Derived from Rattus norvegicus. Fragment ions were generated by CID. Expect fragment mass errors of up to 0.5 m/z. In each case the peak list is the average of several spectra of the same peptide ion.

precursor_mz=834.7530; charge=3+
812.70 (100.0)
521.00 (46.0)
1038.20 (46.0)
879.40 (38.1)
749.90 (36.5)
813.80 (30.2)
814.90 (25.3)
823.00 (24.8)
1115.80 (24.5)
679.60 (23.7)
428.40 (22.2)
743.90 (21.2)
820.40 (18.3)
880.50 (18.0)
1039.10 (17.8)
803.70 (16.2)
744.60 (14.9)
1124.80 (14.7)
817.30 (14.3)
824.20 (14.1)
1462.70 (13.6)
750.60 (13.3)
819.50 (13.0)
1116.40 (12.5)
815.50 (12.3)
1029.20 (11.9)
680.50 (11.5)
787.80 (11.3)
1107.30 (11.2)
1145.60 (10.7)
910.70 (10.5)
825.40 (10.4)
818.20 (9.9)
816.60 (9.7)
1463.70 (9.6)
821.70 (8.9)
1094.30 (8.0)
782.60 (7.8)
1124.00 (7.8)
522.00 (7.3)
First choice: AAIPAALRDHESTEGPGTGQDRPR
Conf.: 90%
Modifications: none
Monoisotopic mass: 2501.2371 Da
Share of listed intensity explained: 55%
Cleavages seen: 7 of 23
From protein: Sterol 26-hydroxylase, mitochondrial (Cyp27a1, P17178)
Residues: 32-55
Taxon: Rattus norvegicus
Matched peaks:
428.40,y(3)
521.00,y(10)^2
679.60,y(13)^2
743.90,y(14)^2
749.90,y(21)^3
812.70,y(15)^2
879.40,b(9)
880.50,b(9) iso1
1029.20,b(21)-H2O^2
1038.20,b(21)^2
1107.30,b(22)-H2O^2
1116.40,b(22)^2
1124.00,y(21)^2
1145.60,b(11)
1462.70,b(14)
1463.70,b(14) iso1